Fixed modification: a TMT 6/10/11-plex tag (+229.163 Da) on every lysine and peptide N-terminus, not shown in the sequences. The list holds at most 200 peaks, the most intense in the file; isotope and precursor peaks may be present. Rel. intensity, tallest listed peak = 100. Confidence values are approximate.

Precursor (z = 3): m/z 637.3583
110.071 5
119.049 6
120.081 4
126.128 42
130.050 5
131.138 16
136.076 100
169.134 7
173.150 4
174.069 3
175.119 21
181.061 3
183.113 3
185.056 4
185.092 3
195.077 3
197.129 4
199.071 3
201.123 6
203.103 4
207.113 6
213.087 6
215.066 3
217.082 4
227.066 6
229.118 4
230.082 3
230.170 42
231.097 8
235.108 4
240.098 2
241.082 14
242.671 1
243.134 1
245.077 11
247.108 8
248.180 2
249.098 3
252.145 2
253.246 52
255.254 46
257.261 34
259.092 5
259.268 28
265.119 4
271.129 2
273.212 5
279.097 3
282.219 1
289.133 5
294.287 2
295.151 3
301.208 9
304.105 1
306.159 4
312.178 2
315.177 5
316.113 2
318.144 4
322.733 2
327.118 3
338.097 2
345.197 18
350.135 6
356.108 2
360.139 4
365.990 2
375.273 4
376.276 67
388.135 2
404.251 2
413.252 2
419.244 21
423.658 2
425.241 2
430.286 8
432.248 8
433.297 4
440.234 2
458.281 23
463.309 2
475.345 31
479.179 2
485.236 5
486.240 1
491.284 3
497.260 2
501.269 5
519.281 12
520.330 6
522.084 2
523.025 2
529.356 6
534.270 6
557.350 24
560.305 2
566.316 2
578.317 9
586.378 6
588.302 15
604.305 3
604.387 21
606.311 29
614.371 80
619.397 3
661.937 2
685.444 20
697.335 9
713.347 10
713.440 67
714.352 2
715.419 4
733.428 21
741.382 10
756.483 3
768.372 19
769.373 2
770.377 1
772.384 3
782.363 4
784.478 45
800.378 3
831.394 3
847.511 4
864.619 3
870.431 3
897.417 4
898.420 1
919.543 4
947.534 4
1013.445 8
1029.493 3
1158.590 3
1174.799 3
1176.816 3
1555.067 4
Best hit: DLVGVAYTEEEVK - very strong, 99%
Precursor mass error: +4.2 ppm; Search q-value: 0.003; Source protein: Cytochrome c domain-containing protein (KIW84_012175, A0A9D5GVW0); Species: Pisum sativum; Observed mass: 1909.053 Da; Order not fixed by the main ion series: T8-E9
Explained peaks: 376.28 y(1), 475.35 y(2), 604.39 y(3), 733.43 y(4), 345.20 b(1), 458.28 b(2), 557.35 b(3), 614.37 b(4), 713.44 b(5), 784.48 b(6), 947.53 b(7), 586.38 y(3)-H2O, 715.42 y(4)-H2O, 430.29 a(2), 529.36 a(3), 685.44 a(5), 756.48 a(6), 919.54 a(7), 201.12 internal EV-CO, 203.10 internal TE-CO, 207.11 internal AY-CO, 213.09 internal TE-H2O, 229.12 internal EV, 231.10 internal TE, 235.11 internal AY, 241.08 internal EE-H2O, 247.11 internal YT-H2O, 259.09 internal EE, 265.12 internal YT, 360.14 internal TEE, 388.14 internal EEE, 136.08 Y immonium, 230.17 tag ion, 126.13 tag reporter, 131.14 tag reporter

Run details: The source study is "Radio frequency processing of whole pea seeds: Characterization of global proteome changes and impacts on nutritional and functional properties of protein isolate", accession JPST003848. The origin of the sample is Lathyrus oleraceus subsp. oleraceus. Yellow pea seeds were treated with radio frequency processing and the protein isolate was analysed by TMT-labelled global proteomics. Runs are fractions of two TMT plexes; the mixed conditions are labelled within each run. The sample: material: seed protein isolate. Digestion was done with trypsin. The instrument in this experiment was Q Exactive.